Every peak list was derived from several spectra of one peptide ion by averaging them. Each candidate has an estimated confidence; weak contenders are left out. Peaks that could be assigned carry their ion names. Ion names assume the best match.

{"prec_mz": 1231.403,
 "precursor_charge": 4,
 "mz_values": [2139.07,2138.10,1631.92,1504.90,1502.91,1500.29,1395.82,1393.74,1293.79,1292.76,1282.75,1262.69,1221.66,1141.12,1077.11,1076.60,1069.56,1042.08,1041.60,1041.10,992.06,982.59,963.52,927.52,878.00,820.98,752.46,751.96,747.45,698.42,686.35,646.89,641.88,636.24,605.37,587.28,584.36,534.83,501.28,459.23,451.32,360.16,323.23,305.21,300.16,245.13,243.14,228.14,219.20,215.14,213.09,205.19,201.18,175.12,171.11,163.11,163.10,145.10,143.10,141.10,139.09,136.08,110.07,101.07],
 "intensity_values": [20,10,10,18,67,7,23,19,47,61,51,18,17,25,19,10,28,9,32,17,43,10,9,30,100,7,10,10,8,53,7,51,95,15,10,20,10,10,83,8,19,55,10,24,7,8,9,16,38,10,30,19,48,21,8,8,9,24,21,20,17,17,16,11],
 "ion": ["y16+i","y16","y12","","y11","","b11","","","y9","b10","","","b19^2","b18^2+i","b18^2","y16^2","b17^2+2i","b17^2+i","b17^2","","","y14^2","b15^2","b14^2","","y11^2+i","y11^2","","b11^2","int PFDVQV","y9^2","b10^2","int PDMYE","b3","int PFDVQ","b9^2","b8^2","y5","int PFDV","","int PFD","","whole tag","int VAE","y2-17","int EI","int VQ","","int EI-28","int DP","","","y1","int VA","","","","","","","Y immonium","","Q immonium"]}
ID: [+304.2054]-SGRPGPVLVDLPFDVQVAEIEFDPDMYEPLPVYK[+304.2054]PAASR (probable)
Chemical formula: C212[13C]14H349N53[15N]2O65S
Theoretical neutral mass: 4921.5826 Da
Matched intensity: 72%
Residues whose order the peaks leave open: S1-R3, P4-L8, P12-D14, Q16-V17, I20-D23, P24-D25, M26-Y27, P29-L30, P31-K34, P35-S38

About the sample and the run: The sample is from Escherichia coli. Fragmentation used: HCD.